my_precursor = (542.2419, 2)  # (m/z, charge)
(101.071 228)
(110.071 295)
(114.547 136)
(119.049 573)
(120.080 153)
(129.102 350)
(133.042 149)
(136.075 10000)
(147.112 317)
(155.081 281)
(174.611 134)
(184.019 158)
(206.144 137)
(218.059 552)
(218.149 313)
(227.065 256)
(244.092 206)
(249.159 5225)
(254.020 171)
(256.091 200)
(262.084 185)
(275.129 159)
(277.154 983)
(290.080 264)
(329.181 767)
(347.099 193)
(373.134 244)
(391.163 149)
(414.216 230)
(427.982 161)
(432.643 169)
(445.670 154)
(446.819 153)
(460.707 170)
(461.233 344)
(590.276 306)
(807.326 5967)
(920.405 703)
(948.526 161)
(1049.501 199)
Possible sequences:
1. YLGC[Carbamidomethyl]EDQAK (confidence 0.99)
PTMs: carbamidomethylation on C4
Error: -0.9 ppm
Matched intensity: 87%
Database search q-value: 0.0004
Protein's organism: Brugia malayi
Observed mass: 1082.469 Da
Order taken from the database: G3-C4, D6-Q7
Labelled peaks:
- immonium Y, 136.075
- y7, 807.326
- a2, 249.159
- b2, 277.154
- y3-17, 329.181
- y8, 920.405
- internal-GC[Carbamidomethyl], 218.059
- y1-18, 129.102
- y4, 461.233
- y1, 147.112
- y2, 218.149
- y5, 590.276
- internal-C[Carbamidomethyl]E, 290.080
- internal-EDQ, 373.134
- immonium Q, 101.071
- internal-DQ, 244.092
- internal-GC[Carbamidomethyl]E, 347.099
- internal-C[Carbamidomethyl]E-28, 262.084
- y8^2, 460.707
- immonium C(cam), 133.042

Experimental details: The sample was taken from Brugia malayi. Proteins were proteolysed with trypsin. Fragmentation by HCD; spectra measured on Q Exactive.